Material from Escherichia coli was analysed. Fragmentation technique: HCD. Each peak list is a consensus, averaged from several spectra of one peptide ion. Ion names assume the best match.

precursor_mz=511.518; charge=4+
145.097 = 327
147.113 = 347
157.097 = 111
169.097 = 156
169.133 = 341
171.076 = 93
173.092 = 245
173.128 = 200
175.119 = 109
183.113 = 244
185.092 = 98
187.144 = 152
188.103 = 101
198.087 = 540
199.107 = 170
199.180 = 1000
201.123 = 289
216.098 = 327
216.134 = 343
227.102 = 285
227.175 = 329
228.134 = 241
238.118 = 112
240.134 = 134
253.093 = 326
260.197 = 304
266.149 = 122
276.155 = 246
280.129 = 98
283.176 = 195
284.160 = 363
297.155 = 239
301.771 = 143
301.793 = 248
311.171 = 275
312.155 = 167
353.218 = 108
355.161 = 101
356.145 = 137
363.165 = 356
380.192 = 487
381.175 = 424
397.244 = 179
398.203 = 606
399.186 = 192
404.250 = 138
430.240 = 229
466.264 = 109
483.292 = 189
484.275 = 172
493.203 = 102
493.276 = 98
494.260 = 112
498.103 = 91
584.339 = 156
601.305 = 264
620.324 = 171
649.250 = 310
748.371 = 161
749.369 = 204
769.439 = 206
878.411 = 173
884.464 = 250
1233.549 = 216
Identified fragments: 276.155 [y2], 404.250 [y3], 620.324 [y5], 749.369 [y6], 878.411 [y7], 1233.549 [y10], 227.175 [b2], 397.244 [b8-NH3(2+)], 199.180 [a2]
First choice: LLTASKPVPEEEESEKKE - probable, 90%
Formula: C88H147N21O34
Theoretical neutral mass: 2042.0419 Da
Bond coverage: 7 of 17
From protein: Probable inner membrane protein Smp (ytjB, P0AGC7)
Location: 197-214